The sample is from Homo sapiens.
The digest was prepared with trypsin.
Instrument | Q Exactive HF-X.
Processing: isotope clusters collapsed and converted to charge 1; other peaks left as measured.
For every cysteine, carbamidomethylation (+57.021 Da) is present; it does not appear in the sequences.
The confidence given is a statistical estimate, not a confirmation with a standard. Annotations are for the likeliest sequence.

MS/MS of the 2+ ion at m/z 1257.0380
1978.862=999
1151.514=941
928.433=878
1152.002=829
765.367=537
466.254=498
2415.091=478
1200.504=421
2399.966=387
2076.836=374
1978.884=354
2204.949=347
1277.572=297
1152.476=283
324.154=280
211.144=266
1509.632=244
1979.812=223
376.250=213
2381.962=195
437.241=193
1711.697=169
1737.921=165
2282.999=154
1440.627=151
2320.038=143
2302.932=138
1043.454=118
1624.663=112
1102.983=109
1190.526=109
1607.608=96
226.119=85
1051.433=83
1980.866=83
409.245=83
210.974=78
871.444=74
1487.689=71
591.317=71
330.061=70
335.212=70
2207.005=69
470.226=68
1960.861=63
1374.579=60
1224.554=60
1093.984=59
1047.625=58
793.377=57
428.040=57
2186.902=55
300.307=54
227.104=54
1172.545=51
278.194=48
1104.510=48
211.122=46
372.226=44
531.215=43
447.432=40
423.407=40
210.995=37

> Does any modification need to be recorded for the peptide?
Yes: phosphorylation on S10 and a heavy SILAC label on R22.

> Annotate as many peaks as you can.
y18-H3PO4 at 1978.862 | y21-H3PO4 2+ at 1151.514 | y8 at 928.433 | y7 at 765.367 | y4 at 466.254 | y21 2+ at 1200.504 | y21 at 2399.966 | y18 at 2076.836 | y20-H3PO4 at 2204.949 | y11 at 1277.572 | int PPE at 324.154 | b2 at 211.144 | y13-H3PO4 at 1509.632 | y17 at 1979.812 | y21-H2O at 2381.962 | b4 at 437.241 | y15-H3PO4 at 1711.697 | y12 at 1440.627 | y20 at 2302.932 | y9 at 1043.454 | y14-H3PO4 at 1624.663 | y20-H3PO4 2+ at 1102.983 | y10 at 1190.526 | y13 at 1607.608 | a4 at 409.245 | b14-H3PO4 at 1487.689 | b6 at 591.317 | y3 at 335.212 | int PGLSD at 470.226 | int PE at 227.104 | y2 at 278.194

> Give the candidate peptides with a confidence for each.
LPPEPGLSDS(+79.97)YSFDYPSDMGPR(+6.02)
Assignment confidence: confident, 98%

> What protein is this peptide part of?
Isoform 2 of Ribonucleoprotein PTB-binding 1 (RAVER1, Q8IY67-2), residues 574 to 595.

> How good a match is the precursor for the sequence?
Against the calculated m/z of 1257.0373, the error is +0.5 ppm.